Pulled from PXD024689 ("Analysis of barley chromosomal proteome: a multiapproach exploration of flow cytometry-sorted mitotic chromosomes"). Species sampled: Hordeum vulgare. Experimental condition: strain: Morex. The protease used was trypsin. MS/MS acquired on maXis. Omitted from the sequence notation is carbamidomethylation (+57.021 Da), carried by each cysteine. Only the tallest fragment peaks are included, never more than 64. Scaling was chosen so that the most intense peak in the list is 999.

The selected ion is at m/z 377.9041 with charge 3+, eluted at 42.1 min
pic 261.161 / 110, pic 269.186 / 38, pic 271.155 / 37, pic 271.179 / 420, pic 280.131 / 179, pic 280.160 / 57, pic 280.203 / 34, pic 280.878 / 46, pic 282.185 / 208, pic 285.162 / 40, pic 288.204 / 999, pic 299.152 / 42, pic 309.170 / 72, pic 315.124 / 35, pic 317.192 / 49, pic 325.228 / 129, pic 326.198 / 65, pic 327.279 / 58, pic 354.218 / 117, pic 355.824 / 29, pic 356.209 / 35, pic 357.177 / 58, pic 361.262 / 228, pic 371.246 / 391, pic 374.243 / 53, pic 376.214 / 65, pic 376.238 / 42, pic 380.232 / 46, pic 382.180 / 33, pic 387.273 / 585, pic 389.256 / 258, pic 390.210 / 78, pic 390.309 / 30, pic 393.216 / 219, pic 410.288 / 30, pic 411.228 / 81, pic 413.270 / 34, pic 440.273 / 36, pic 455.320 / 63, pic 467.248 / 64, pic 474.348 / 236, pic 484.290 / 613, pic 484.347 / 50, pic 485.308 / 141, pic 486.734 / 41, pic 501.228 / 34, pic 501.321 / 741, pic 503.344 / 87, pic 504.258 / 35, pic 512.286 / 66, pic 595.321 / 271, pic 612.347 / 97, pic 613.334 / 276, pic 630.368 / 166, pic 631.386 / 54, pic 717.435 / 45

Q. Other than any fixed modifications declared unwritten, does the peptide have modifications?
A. No, none to report.

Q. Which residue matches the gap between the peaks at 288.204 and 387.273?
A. Observed 99.069, residue mass 99.068, matched to valine (V).

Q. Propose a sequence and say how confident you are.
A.
* KIFLENVIR	near certain

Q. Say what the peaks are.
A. 288.204 [y2]; 387.273 [y3]; 501.321 [y4]; 630.368 [y5]; 389.256 [b3]; 631.386 [b5]; 271.179 [y2-NH3]; 484.290 [y4-NH3]; 612.347 [y5-H2O]; 613.334 [y5-NH3]; 371.246 [b3-H2O]; 485.308 [b4-NH3]; 361.262 [a3]; 261.161 [internal IF]; 357.177 [internal LEN]; 374.243 [internal IFL]

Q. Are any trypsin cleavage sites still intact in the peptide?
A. It contains 1, located after K1.

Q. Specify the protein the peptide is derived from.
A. Histone H4 (F2E7L1), residues 413 to 421 (shared; other genes: 2).

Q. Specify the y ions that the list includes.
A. y2, y3, y4 and y5.